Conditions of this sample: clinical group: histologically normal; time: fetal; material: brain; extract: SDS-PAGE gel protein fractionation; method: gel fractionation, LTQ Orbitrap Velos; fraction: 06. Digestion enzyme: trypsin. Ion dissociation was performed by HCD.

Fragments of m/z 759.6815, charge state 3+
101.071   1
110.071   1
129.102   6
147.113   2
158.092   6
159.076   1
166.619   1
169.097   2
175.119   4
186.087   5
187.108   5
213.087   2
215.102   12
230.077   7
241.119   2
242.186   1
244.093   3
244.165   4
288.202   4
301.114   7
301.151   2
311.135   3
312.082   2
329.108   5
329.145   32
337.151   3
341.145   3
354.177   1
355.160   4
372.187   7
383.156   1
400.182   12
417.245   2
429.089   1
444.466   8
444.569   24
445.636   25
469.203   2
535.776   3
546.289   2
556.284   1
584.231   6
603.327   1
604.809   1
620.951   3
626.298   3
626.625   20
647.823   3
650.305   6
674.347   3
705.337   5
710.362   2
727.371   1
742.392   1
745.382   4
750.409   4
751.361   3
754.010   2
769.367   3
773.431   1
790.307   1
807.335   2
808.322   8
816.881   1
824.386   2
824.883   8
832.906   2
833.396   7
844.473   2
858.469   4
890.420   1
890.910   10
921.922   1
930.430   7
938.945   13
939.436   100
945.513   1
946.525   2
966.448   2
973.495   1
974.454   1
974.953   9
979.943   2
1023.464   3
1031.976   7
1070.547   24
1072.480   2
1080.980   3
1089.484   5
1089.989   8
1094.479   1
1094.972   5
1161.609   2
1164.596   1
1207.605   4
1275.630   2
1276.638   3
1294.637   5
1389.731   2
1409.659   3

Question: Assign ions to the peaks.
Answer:
- imm(Q), 101.071
- imm(H), 110.071
- y1-NH3, 158.092
- internal-AP, 169.097
- y1, 175.119
- internal-NA, 186.087
- a2, 187.108
- internal-PD, 213.087
- b2, 215.102
- internal-DN, 230.077
- internal-DQ, 244.093
- y2, 288.202
- internal-DNA, 301.114
- a3, 301.151
- b3-H2O, 311.135
- b3, 329.145
- internal-PDQ, 341.145
- a4, 372.187
- b4-NH3, 383.156
- b4, 400.182
- y3, 417.245
- internal-PDQQ, 469.203
- y9 2+, 535.776
- y4, 546.289
- internal-PDQQN(deam), 584.231
- y11 2+, 647.823
- y17 3+, 650.305
- y5, 674.347
- y12 2+, 705.337
- y6-H2O, 727.371
- y6, 745.382
- precursor-NH3 3+, 754.010
- y13 2+, 769.367
- y14-H2O 2+, 824.386
- y14-NH3 2+, 824.883
- y14 2+, 833.396
- y7, 858.469
- y15 2+, 890.910
- y16-H2O 2+, 930.430
- y16 2+, 939.436
- y17-NH3 2+, 966.448
- y8, 973.495
- y17 2+, 974.953
- y18-NH3 2+, 1023.464
- y18 2+, 1031.976
- y9, 1070.547
- y19-NH3 2+, 1080.980
- y19 2+, 1089.484
- y19 2+ iso1, 1089.989
- y10, 1207.605
- y11-H2O, 1276.638
- y11, 1294.637
- y12, 1409.659

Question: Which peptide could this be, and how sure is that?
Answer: VDNAPDQQN(deam)SHPDLAQEEIR
P(correct): 0.98